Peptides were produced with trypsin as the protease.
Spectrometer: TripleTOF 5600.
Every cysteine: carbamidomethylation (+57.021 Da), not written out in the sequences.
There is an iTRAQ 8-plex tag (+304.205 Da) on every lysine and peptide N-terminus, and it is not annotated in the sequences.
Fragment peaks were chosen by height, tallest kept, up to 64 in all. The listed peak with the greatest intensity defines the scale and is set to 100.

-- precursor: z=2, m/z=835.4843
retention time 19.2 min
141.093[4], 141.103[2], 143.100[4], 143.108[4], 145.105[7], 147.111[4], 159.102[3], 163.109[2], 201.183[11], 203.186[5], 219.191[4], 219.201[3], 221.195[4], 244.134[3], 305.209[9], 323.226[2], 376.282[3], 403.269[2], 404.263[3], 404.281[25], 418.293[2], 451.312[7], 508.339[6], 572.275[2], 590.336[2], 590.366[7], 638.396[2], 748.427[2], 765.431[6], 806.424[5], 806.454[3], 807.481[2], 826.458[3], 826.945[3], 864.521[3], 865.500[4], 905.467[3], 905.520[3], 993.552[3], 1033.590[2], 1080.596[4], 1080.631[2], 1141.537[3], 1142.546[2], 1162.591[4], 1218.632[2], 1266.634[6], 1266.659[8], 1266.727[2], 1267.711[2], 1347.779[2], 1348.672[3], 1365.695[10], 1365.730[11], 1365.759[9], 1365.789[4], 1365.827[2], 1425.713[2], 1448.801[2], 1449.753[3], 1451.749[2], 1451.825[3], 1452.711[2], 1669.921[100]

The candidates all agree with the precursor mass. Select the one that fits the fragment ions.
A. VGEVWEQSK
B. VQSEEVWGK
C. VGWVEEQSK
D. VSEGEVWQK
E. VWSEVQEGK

E, i.e. VWSEVQEGK. Series b and y, matched ions: 5 for A, 6 for B, 3 for C, 6 for D and 12 for E.

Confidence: 99%
Ions assigned: 404.281 is b1, 1266.659 is y8, 590.366 is b2, 451.312 is y1, 765.431 is y4, 508.339 is y2, 806.424 is b4, 1080.596 is y7, 1162.591 is b7, 826.458 is parent-18^2, 864.521 is y5, 376.282 is a1, 826.945 is parent-17^2, 905.520 is b5, 993.552 is y6, 748.427 is y4-17